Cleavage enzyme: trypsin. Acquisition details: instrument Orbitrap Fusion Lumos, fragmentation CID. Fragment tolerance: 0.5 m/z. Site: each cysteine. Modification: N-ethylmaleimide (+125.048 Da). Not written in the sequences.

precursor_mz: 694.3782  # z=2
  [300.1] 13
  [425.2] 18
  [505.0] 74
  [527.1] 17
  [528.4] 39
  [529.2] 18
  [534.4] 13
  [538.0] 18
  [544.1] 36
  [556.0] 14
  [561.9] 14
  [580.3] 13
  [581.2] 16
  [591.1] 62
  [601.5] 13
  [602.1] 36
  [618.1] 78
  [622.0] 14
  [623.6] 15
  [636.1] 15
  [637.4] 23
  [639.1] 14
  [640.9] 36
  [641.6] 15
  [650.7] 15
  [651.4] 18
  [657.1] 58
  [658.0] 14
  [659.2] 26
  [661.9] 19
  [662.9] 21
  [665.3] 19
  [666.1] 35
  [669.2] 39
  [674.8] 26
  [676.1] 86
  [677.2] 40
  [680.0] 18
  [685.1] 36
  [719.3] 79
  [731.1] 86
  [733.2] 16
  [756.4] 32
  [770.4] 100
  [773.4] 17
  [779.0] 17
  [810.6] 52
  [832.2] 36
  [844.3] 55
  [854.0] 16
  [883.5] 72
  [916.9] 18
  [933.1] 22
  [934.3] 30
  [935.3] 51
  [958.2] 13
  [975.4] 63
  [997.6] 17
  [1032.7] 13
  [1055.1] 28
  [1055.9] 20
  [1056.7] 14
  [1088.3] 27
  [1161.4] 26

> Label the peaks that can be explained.
505.0 = y4, 618.1 = y5 +I, 731.1 = y6 +L, 844.3 = y7 +I, 975.4 = y8 +M, 1088.3 = y9 +I, 601.5 = y10^2 +I, 300.1 = b3 +ADI, 544.1 = b5 +IM, 657.1 = b6 +I, 770.4 = b7 +L, 883.5 = b8 +I, 639.1 = b6-H2O, 685.1 = precursor-H2O^2, 658.0 = b6 isotope

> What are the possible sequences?
ADIIMILINDEK
Estimated probability: 99%
Other possibilities: none close

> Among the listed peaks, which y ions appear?
y4, y5, y6, y7, y8, y9 and y10.

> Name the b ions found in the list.
b3, b5, b6, b7 and b8.